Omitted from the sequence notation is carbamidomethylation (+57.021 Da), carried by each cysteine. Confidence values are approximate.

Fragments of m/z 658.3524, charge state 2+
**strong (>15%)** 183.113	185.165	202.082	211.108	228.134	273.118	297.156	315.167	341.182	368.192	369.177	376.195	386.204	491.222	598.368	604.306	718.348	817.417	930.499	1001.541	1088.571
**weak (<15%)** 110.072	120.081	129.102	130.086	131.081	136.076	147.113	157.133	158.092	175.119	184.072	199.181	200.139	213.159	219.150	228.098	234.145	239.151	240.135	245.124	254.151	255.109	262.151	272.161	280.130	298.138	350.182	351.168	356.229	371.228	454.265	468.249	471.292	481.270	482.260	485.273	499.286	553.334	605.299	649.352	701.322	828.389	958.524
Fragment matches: y1-NH3 at 158.092; y1 at 175.119; internal NS-H2O at 184.072; internal LV-CO at 185.165; a2 at 200.139; internal NS at 202.082; b2-NH3 at 211.108; internal LV at 213.159; b2 at 228.134; y2-NH3 at 245.124; internal SAL-H2O at 254.151; internal NSA-H2O at 255.109; y2 at 262.151; internal SAL at 272.161; internal NSA at 273.118; b3-H2O at 297.156; b3-NH3 at 298.138; b3 at 315.167; y6-NH3 2+ at 351.168; b4-H2O at 368.192; b4-NH3 at 369.177; internal SALV at 371.228; y3 at 376.195; b4 at 386.204; a5 at 471.292; b5-NH3 at 482.260; y4 at 491.222; b5 at 499.286; y5 at 604.306; precursor-H2O 2+ at 649.352; y6-NH3 at 701.322; y6 at 718.348; y7 at 817.417; y8 at 930.499; y9 at 1001.541; y10 at 1088.571
Putative peptide: LNSALVNLDNSR
Assignment confidence: 99%
Mods: none | Backbone bonds with an ion: 10 of 11 | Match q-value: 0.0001 | Precursor neutral mass: 1314.690 Da

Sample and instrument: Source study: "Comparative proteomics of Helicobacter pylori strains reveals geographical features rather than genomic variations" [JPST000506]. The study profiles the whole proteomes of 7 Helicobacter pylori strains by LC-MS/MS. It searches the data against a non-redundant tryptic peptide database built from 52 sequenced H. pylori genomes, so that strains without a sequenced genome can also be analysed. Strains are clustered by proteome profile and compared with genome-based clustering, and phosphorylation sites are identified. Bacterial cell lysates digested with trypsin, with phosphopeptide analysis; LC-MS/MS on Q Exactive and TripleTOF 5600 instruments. Sample conditions: organism: Helicobacter pylori. The digest was prepared with trypsin.